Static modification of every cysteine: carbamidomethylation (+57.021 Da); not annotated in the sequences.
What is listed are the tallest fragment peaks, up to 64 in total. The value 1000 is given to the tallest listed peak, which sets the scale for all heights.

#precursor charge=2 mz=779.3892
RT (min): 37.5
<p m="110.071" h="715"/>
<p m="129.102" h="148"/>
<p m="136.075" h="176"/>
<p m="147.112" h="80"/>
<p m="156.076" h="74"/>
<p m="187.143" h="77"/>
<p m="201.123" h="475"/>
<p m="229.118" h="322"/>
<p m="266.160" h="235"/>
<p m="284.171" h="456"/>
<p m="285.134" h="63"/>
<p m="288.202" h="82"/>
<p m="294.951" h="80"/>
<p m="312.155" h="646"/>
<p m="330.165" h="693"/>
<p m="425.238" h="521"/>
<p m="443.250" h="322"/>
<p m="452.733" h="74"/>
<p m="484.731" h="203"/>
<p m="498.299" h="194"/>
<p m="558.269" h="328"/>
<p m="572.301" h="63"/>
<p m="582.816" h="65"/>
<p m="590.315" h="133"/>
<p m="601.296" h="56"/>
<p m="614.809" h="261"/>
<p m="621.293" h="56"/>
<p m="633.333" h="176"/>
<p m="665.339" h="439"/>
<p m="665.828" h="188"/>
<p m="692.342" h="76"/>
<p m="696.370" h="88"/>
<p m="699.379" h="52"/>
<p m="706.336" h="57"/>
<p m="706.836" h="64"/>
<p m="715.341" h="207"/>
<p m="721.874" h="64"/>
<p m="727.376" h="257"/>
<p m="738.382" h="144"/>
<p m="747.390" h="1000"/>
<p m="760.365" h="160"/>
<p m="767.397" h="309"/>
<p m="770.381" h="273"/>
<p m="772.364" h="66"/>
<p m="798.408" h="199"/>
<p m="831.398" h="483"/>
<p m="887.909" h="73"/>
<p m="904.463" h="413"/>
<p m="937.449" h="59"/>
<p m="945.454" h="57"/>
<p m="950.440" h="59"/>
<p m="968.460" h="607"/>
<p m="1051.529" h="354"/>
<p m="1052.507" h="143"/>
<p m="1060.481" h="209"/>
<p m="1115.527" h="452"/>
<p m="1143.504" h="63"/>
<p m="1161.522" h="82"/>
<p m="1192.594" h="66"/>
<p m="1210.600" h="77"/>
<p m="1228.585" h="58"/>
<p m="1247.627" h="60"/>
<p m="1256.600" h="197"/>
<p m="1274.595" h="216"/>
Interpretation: DITLFHAM(+15.99)DTLHK
Chance of being right: 0.99
Could also be: none found
Modifications: oxidation on M8 | Elemental formula: C69H108N18O21S | Backbone bonds with an ion: 12 of 12 | Protein match: Metastasis-associated protein MTA1 (MTA1, Q13330) | Protein's organism: Homo sapiens
Marked peaks:
147.11	y1
284.17	y2
498.30	y4
760.37	y6
831.40	y7
968.46	y8
484.73	y8²⁺
1115.53	y9
558.27	y9²⁺
614.81	y10²⁺
665.34	y11²⁺
721.87	y12²⁺
229.12	b2
330.17	b3
443.25	b4
590.32	b5
727.38	b6
798.41	b7
945.45	b8
1060.48	b9
1161.52	b10
1274.60	b11
706.34	b12²⁺
129.10	y1-H2O
266.16	y2-H2O
696.37	y6-CH4SO
767.40	y7-CH4SO
904.46	y8-CH4SO
950.44	y8-H2O
452.73	y8-CH4SO²⁺
1051.53	y9-CH4SO
1210.60	y10-H2O
633.33	y11-CH4SO²⁺
312.16	b3-H2O
425.24	b4-H2O
572.30	b5-H2O
1143.50	b10-H2O
1256.60	b11-H2O
201.12	a2
699.38	a6
747.39	prec-CH4SO²⁺
770.38	prec-H2O²⁺
285.13	FH internal
110.07	imm H
706.84	b12²⁺ M+1

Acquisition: The sample analysed here came from Homo sapiens. Peptides were produced with trypsin as the protease. How were the ions fragmented? By HCD.